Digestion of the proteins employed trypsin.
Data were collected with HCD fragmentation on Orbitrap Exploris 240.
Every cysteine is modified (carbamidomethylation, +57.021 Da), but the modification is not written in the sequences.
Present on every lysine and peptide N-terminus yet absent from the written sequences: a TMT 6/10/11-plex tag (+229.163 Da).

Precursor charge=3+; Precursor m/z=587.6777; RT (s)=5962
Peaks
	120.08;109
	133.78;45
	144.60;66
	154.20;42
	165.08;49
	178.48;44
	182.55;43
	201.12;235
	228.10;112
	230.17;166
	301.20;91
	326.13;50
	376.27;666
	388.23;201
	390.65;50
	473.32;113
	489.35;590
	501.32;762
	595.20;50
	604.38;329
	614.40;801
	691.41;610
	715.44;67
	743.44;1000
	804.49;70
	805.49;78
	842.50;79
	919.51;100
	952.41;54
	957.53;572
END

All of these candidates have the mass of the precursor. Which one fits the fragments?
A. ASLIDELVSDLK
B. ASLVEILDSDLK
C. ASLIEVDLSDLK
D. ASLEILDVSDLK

C. Matching b and y ions: 8 for A, 9 for B, 13 for C and 8 for D.

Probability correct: 0.99
Ion assignments: 743.44: b5 | 614.40: b4 | 501.32: b3 | 376.27: y1 | 691.41: y4 | 489.35: y2 | 957.53: b7 | 604.38: y3 | 201.12: int SL | 388.23: b2 | 230.17: whole tag | 473.32: a3 | 919.51: y6 | 301.20: b1 | 842.50: b6 | 804.49: y5 | 715.44: a5